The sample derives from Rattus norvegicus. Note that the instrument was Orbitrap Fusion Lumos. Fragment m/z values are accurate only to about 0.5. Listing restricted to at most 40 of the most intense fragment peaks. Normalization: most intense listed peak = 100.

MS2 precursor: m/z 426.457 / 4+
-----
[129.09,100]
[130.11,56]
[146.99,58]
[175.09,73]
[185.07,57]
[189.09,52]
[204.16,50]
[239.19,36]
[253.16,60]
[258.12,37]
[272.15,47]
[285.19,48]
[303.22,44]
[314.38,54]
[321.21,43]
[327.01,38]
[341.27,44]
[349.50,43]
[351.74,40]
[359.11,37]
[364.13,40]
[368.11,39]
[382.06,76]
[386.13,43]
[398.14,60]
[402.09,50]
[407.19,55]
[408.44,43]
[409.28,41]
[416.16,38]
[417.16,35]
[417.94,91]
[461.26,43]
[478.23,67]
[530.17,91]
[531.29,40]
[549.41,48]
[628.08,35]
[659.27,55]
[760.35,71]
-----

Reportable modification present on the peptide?
Yes, specifically oxidation on M2.

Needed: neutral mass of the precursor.
Evaluating 4 × (m/z − 1.00728) gives 1701.799 Da.

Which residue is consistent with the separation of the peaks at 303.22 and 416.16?
Taking the difference yields 112.94, in agreement with leucine or isoleucine (L/I), residue mass 113.08.

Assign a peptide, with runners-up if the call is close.
VM(+15.99)HDEVSETENIRK
ID confidence: very high, 99%
Next best: none

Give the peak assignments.
y1 = 146.99 | y2 = 303.22 | b6^2+ = 364.13 | y3 = 416.16 | y4 = 530.17 | y4 isotope = 531.29 | b5 = 628.08 | y5 = 659.27 | y6 = 760.35

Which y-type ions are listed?
y1, y2, y3, y4, y5 and y6.

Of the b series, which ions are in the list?
b5 and b6.